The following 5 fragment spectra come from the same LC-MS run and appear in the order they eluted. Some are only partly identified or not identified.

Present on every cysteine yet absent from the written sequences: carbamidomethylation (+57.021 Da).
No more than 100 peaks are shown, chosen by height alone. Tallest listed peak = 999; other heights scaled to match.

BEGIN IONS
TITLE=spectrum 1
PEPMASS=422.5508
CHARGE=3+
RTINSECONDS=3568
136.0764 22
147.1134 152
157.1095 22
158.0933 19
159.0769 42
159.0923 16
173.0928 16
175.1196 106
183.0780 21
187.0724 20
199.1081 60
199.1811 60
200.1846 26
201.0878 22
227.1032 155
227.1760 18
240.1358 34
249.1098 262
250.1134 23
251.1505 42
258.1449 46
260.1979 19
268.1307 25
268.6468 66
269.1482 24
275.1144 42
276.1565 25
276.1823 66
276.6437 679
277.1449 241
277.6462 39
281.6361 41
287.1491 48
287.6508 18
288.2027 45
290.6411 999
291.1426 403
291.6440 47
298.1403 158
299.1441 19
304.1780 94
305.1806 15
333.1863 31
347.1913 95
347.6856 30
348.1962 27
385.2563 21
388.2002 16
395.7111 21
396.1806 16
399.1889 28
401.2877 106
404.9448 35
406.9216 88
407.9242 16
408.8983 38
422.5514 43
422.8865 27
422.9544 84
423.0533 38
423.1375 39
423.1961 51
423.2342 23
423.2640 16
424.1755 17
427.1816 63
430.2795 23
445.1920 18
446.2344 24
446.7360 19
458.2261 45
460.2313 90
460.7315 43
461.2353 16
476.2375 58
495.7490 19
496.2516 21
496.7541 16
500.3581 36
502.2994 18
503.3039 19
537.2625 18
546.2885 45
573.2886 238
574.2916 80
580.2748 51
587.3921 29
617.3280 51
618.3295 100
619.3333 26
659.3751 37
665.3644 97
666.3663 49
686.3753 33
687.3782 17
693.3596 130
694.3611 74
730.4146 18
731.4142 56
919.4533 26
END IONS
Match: [Acetyl]-SALQKYGEAEK, probability 0.35; or none of these, probability 0.65
Labelled peaks:
ion	m/z
y1	147.1134
y3	347.1913
b8++	460.2313
y4	476.2375
y2-H2O	258.1449
y4-H2O	458.2261
b8++ M+1	460.7315
parent+++	422.5514
y3 M+1	348.1962
parent+++ M+1	422.8865
b8	919.4533
y2	276.1565
imm. Y	136.0764
b2	201.0878
b9++ M+1	496.2516
b2-H2O	183.0780
b7++	395.7111
b9++	495.7490
b8++ M+2	461.2353
b9++ M+2	496.7541
a2	173.0928

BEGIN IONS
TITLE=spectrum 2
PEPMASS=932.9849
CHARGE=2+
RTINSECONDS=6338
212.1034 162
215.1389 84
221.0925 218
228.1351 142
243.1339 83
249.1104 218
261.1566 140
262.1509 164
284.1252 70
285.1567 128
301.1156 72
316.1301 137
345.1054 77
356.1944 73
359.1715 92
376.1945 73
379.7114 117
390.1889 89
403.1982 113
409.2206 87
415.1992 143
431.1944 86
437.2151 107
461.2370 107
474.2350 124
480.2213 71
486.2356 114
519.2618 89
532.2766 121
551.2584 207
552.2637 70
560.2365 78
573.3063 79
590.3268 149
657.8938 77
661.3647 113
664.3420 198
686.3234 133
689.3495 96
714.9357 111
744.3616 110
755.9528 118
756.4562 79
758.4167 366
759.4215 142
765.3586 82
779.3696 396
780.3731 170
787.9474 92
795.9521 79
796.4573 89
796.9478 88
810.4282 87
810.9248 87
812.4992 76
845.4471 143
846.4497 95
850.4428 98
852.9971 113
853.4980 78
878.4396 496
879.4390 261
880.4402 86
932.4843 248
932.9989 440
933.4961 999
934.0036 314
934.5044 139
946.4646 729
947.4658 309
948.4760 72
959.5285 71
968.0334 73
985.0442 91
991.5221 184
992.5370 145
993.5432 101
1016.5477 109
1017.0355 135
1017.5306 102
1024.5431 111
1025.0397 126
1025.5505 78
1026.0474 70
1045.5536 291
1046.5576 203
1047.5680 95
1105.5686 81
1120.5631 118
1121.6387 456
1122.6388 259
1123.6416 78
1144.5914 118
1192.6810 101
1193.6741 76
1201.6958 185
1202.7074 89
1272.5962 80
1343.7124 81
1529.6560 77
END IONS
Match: PEGFELAPPDRVPAEIK, probability 0.80; or none of these, probability 0.20
Labelled peaks:
ion	m/z
y10	1121.6387
parent++	932.9989
y10 M+1	1122.6388
a4	403.1982
b7	744.3616
y11	1192.6810
b4	431.1944
y10 M+2	1123.6416
b5	560.2365
y7	812.4992
y11 M+1	1193.6741
b3	284.1252

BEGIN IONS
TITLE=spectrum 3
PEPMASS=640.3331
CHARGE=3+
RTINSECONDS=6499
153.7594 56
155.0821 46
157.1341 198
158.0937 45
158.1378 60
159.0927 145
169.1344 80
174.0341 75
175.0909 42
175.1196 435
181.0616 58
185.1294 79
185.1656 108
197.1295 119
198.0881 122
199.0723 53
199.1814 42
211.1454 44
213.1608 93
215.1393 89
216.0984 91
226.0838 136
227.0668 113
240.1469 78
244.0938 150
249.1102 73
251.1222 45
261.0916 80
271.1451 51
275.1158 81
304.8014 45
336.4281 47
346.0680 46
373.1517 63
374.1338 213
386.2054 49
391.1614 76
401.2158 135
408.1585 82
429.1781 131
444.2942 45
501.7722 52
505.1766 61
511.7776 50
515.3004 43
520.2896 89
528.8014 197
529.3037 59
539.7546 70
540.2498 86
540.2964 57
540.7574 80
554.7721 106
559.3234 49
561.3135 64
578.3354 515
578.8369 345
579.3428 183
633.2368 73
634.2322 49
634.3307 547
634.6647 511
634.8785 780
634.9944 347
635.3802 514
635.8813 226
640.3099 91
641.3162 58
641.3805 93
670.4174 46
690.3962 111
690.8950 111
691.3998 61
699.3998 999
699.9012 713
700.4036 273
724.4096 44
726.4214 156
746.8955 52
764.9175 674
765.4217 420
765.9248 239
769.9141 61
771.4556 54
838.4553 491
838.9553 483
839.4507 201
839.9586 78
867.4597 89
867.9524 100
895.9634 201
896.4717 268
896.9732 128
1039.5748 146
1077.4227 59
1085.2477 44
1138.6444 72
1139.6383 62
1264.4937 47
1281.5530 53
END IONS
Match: QDFMEIVE[Dehydrated]FLKRPER, probability 0.75; or none of these, probability 0.25
Labelled peaks:
ion	m/z
y11++	699.3998
y10++	634.8785
y11++ M+1	699.9012
y12++	764.9175
parent-H2O+++	634.3307
y9++	578.3354
y10++ M+1	635.3802
parent-H2O+++ M+1	634.6647
y13++	838.4553
y13++ M+1	838.9553
y1	175.1196
y12++ M+1	765.4217
parent-H2O+++ M+2	634.9944
y9++ M+1	578.8369
y11++ M+2	700.4036
y14++ M+1	896.4717
y12++ M+2	765.9248
y10++ M+2	635.8813
b3-NH3	374.1338
y13++ M+2	839.4507
y14++	895.9634
y8++	528.8014
y9++ M+2	579.3428
b2	244.0938
y8-NH3	1039.5748
b2-H2O	226.0838
y3	401.2158
y14++ M+2	896.9732
b2-NH3	227.0668
y11-H2O++	690.3962
y11-H2O++ M+1	690.8950
internal-IV-CO	185.1656
internal-IV	213.1608
a2	216.0984
y8-NH3++	520.2896
internal-FME	408.1585
internal-ME	261.0916
y13++ M+3	839.9586
b3	391.1614
b5-H2O	633.2368
y9-NH3	1138.6444
b3-H2O	373.1517
y9-NH3 M+1	1139.6383
y11-H2O++ M+2	691.3998
b4-NH3	505.1766
y8++ M+1	529.3037
y1-NH3	158.0937

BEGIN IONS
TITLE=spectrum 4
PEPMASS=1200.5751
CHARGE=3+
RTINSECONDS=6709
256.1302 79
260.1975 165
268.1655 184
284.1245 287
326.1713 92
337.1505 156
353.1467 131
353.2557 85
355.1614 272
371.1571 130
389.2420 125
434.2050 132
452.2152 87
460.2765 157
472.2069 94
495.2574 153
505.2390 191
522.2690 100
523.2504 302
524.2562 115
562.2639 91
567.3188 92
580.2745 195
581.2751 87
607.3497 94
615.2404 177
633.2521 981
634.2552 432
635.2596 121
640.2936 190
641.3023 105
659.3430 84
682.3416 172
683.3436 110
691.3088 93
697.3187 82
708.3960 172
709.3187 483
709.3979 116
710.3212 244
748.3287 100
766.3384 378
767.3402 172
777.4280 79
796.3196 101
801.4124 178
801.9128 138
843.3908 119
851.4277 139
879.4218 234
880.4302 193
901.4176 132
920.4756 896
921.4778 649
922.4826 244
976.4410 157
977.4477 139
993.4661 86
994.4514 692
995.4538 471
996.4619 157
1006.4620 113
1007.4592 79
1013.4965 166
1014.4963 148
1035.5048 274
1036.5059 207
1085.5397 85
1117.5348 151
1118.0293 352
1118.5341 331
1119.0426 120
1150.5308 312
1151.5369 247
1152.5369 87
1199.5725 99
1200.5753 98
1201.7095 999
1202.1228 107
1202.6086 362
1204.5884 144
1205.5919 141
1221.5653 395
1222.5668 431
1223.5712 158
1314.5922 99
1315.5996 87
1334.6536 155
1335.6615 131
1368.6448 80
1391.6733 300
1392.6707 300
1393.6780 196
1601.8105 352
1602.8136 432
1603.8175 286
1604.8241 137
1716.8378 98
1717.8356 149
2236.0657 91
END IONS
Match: no reliable match

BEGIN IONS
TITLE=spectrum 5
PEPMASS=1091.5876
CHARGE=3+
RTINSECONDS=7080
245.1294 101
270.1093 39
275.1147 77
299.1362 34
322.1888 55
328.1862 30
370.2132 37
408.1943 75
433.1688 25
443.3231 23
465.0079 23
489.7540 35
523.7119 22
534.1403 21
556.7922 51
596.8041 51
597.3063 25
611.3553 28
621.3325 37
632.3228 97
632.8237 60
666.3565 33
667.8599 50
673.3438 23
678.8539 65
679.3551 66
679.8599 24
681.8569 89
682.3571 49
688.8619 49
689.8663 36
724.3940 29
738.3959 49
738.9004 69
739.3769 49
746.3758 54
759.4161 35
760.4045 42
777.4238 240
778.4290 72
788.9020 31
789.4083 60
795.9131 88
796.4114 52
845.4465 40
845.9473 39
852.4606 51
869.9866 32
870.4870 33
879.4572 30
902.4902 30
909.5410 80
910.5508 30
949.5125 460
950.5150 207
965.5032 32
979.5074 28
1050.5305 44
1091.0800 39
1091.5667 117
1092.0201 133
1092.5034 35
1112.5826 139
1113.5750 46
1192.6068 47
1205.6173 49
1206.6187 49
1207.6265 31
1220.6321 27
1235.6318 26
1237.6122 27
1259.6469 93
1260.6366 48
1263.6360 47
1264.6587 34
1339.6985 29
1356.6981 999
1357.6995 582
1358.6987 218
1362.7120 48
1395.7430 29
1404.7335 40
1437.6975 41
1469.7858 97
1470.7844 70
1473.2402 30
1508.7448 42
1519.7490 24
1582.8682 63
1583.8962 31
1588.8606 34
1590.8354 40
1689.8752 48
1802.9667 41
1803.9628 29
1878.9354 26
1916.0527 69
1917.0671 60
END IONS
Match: VDLPNSGSTVVHVVDAVLLPFYPSVYSAVAR via the M+1 peak, probability 0.90
Labelled peaks:
ion	m/z
y12	1356.6981
y12 M+1	1357.6995
y9	949.5125
y12 M+2	1358.6987
y9 M+1	950.5150
y10	1112.5826
internal-PF	245.1294
y13	1469.7858
y11	1259.6469
b16++	795.9131
internal-PFY	408.1943
y13 M+1	1470.7844
b19	1916.0527
y12++ M+1	679.3551
y12++	678.8539
y14	1582.8682
b19 M+1	1917.0671
b16++ M+1	796.4114
y10++	556.7922
y8	852.4606
b12	1206.6187
b17	1689.8752
b18	1802.9667
b17++	845.4465
b17++ M+1	845.9473
internal-PNS	299.1362
y6	666.3565
b12 M+1	1207.6265
b3	328.1862
b18 M+1	1803.9628
y12++ M+2	679.8599

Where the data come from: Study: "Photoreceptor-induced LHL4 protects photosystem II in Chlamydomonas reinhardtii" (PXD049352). Sample origin: Chlamydomonas reinhardtii. For digestion, trypsin was used. Measured on Orbitrap Exploris 480.